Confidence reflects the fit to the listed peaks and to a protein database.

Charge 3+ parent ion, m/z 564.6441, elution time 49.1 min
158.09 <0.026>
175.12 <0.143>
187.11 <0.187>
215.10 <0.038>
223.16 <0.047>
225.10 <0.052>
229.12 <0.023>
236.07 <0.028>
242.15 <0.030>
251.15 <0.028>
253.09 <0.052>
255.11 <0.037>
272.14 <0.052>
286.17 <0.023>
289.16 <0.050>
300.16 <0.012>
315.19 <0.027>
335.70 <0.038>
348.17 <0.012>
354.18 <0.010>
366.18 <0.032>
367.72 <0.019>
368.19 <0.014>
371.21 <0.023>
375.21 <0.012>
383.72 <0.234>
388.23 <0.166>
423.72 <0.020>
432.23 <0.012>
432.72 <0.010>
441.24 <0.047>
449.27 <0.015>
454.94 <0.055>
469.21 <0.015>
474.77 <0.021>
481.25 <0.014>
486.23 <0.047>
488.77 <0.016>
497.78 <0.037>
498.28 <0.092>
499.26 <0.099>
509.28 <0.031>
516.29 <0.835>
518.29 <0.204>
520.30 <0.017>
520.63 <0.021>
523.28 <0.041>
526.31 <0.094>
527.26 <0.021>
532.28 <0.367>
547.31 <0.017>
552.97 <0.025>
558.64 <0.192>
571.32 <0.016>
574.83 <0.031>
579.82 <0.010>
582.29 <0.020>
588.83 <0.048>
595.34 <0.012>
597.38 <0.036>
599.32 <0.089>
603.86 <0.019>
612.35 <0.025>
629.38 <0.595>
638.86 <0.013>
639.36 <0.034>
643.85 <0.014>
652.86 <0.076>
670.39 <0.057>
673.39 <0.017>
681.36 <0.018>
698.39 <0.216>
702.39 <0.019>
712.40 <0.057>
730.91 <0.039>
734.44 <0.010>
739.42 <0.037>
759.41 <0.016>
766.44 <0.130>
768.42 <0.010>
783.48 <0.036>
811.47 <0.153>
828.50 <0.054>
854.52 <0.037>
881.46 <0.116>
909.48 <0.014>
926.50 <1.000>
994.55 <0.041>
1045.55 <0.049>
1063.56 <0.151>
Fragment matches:
ion	m/z
y1	175.12
y2	289.16
y3	388.23
y4	516.29
y5	629.38
y5^2	315.19
y6	766.44
y6^2	383.72
y7	881.46
y7^2	441.24
y8	994.55
y8^2	497.78
y9^2	547.31
y10^2	603.86
y11^3	454.94
y12^2	739.42
y13^3	526.31
b2	215.10
b4	486.23
b5	599.32
b5^2	300.16
b6	698.39
b7	811.47
b8	926.50
b9	1063.56
b9^2	532.28
b10^2	588.83
b11^2	652.86
b12^2	702.39
b13^2	759.41
y1-NH3	158.09
y2-NH3	272.14
y3-NH3	371.21
y4-H2O	498.28
y4-NH3	499.26
y5-NH3	612.35
y6-NH3^2	375.21
y7-H2O^2	432.23
y7-NH3^2	432.72
y8-H2O^2	488.77
y10-NH3^2	595.34
y11-NH3^2	673.39
y12-NH3^2	730.91
b4-NH3	469.21
b5-NH3	582.29
b6-NH3	681.36
b8-NH3	909.48
b9-H2O	1045.55
b9-H2O^2	523.28
b10-H2O^2	579.82
b11-H2O^2	643.85
a2	187.11
a5	571.32
a6	670.39
a7	783.48
precursor-H2O^3	558.64
int(HI-CO)	223.16
int(DH-CO)	225.10
int(ID)	229.12
int(IQ)	242.15
int(HI)	251.15
int(DH)	253.09
int(IDH)	366.18
Proposed sequence: DVDRLVIDHIQVNR (prob. 0.99)
Theoretical neutral mass: 1690.9115 Da; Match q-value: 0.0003; Source protein: Large ribosomal subunit protein uL22 (LOC113503318, A0A7E5WJV7); Protein positions: 108-121; Precursor neutral mass: 1690.910 Da; Specificity: one end was not made by the enzyme

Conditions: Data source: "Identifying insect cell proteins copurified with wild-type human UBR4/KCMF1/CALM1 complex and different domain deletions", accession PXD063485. Species: Trichoplusia ni. Proteins were proteolysed with trypsin. Instrument: Orbitrap Exploris 480, HCD.